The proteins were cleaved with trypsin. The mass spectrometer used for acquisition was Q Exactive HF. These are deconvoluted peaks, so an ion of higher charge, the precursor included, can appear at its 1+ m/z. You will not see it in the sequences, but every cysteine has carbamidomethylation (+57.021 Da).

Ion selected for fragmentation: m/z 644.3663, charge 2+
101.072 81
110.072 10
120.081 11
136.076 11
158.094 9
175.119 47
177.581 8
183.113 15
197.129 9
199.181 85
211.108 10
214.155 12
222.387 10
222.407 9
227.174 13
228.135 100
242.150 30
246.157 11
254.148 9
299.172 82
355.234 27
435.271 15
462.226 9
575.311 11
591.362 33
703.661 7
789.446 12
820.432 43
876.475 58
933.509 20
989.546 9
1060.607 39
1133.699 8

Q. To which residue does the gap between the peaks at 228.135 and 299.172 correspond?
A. The separation is 71.037, consistent with alanine (A) at residue mass 71.037.

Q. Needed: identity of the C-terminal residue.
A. Arginine (R).

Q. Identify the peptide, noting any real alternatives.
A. LNALSTLLSEAR (prob. 99%)

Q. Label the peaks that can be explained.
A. 175.119 is y1, 246.157 is y2, 462.226 is y4, 575.311 is y5, 789.446 is y7, 876.475 is y8, 989.546 is y9, 1060.607 is y10, 228.135 is b2, 299.172 is b3, 158.094 is y1-NH3, 211.108 is b2-NH3, 199.181 is internal-LL-CO, 227.174 is internal-LL

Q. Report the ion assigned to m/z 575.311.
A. That's y5 at m/z 575.311, in other words the last 5 residues (LSEAR), charge 1+.

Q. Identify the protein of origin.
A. Uncharacterized protein (SMACR_00091, A0A8S8ZTL8), residues 145 to 156.

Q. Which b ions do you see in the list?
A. b2 and b3.

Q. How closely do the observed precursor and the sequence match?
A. That is an error of -1.1 ppm, since the calculated m/z is 644.3670.